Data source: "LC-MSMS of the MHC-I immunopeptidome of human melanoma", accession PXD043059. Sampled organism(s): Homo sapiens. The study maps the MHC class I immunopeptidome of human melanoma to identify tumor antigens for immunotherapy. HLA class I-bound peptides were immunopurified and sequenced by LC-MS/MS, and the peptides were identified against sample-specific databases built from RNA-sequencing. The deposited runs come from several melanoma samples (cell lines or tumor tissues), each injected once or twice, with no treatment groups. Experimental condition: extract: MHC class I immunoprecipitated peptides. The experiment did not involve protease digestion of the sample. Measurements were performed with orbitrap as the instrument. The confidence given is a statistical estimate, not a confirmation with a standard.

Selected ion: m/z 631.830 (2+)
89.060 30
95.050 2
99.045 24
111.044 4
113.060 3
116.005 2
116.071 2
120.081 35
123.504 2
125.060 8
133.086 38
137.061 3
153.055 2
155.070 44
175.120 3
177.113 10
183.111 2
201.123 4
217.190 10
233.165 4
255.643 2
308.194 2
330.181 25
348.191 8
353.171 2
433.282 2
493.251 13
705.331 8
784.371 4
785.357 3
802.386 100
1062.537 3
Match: LSFIPPDGNFR (99%)
Calculated mass: 1261.6455 Da; Cleavages seen: 6 of 10; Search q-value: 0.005; Stretches of unproven order: L1-S2, P6-D7, G8-F10
Peak identities: 802.386 (y7), 120.081 (immonium F), 330.181 (b3-H2O), 493.251 (y4), 705.331 (y6), 348.191 (b3), 201.123 (b2), 784.371 (y7-H2O), 175.120 (y1), 785.357 (y7-NH3), 1062.537 (y9), 353.171 (y6^2+), 183.111 (b2-H2O)